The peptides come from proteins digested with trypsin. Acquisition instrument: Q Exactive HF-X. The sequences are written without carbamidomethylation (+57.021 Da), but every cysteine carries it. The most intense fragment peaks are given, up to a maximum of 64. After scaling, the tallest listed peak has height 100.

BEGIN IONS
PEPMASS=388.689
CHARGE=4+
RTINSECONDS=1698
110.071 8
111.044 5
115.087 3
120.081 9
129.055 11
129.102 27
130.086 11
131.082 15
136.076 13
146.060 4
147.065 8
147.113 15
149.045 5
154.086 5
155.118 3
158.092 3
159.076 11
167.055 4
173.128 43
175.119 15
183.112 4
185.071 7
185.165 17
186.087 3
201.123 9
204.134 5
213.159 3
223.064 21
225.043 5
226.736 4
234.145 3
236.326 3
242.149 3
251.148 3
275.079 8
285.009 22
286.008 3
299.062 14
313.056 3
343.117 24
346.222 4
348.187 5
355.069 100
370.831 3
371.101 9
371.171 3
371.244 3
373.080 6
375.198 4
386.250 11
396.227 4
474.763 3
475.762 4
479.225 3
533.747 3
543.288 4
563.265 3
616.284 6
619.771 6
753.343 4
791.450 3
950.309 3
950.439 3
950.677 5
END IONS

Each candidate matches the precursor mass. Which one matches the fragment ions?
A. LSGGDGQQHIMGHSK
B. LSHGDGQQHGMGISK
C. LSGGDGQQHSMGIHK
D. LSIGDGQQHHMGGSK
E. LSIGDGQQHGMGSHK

The answer is D.

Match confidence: 0.99
Explained peaks: {"110.071": "imm(H)", "129.102": "y1-H2O", "130.086": "y1-NH3", "147.113": "y1", "173.128": "a2", "183.112": "b2-H2O", "201.123": "b2", "234.145": "y2", "348.187": "y4", "479.225": "y5", "533.747": "y10(2+)", "616.284": "y6", "619.771": "y12(2+)", "753.343": "y7"}